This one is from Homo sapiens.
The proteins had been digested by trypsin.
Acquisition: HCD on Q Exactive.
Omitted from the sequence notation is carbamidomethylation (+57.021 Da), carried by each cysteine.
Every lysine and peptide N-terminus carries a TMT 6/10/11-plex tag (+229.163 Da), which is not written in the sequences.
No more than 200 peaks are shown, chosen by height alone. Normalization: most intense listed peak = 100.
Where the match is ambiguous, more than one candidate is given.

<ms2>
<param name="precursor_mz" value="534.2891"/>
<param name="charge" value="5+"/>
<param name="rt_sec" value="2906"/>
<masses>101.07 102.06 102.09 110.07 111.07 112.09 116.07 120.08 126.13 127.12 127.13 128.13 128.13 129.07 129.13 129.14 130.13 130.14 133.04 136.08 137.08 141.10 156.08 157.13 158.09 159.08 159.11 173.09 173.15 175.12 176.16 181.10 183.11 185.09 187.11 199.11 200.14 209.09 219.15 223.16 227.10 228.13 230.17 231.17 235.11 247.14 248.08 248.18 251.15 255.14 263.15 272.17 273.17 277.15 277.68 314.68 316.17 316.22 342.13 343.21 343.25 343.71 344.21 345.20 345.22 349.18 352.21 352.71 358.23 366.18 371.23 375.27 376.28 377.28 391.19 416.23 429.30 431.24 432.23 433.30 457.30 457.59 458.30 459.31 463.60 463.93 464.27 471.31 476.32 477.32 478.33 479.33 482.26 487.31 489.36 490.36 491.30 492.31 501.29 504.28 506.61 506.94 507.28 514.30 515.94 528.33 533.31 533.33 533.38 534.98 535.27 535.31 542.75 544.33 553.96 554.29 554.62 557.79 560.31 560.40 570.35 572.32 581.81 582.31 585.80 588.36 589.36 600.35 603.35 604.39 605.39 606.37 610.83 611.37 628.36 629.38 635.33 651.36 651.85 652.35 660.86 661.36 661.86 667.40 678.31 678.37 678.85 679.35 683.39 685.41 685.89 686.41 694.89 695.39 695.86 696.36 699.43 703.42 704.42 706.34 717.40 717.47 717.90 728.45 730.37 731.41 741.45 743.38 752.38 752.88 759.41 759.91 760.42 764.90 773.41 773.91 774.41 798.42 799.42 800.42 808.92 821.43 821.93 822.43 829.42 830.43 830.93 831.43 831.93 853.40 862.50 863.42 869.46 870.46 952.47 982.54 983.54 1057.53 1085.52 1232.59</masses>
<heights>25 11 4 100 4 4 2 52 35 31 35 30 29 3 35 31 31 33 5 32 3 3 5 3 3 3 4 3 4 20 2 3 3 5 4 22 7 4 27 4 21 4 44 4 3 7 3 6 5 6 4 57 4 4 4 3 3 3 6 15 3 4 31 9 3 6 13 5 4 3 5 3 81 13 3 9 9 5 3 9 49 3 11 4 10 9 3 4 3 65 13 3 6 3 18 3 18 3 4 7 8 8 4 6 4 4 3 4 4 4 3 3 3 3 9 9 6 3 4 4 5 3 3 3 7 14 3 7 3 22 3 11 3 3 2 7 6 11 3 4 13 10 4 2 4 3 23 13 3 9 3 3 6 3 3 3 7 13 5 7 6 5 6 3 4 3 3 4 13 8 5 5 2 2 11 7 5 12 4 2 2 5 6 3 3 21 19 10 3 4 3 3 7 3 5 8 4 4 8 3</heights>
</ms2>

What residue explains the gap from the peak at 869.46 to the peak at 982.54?
That is a gap of 113.08, so it matches leucine or isoleucine (L/I) (residue mass 113.08).

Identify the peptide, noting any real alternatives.
NLPEDAIHTM[+15.9949]IENLQPETK
How sure: secure, 99%
Lower-ranked matches: -

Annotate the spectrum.
101.07 imm Q
102.06 imm E
110.07 imm H
111.07 imm H M+1
126.13 reporter
127.12 reporter
127.13 reporter
128.13 reporter
128.13 reporter
129.13 reporter
129.14 reporter
130.13 reporter
130.14 reporter
230.17 cleaved tag
231.17 cleaved tag M+1
316.22 a1
342.13 PED internal
343.21 y4-18^2
343.71 y4-18^2 M+1
344.21 b1
345.22 b1 M+1
352.21 y4^2
352.71 y4^2 M+1
376.28 y1
377.28 y1 M+1
429.30 a2
457.30 b2
458.30 b2 M+1
459.31 y2-18
477.32 y2
478.33 y2 M+1
479.33 y2 M+2
560.31 b8^2
588.36 y3-18
589.36 y3-18 M+1
606.37 y3
610.83 b9^2
683.39 b4
685.41 y4-18
686.41 y4-18 M+1
703.42 y4
704.42 y4 M+1
798.42 b5
799.42 b5 M+1
800.42 b5 M+2
869.46 b6
870.46 b6 M+1
982.54 b7
983.54 b7 M+1
1057.53 y16^2

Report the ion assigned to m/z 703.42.
What appears at m/z 703.42 is y4, namely the last 4 residues (PETK), charge 1+.

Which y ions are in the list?
y1, y2, y3, y4 and y16.

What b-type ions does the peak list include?
b1, b2, b4, b5, b6, b7, b8 and b9.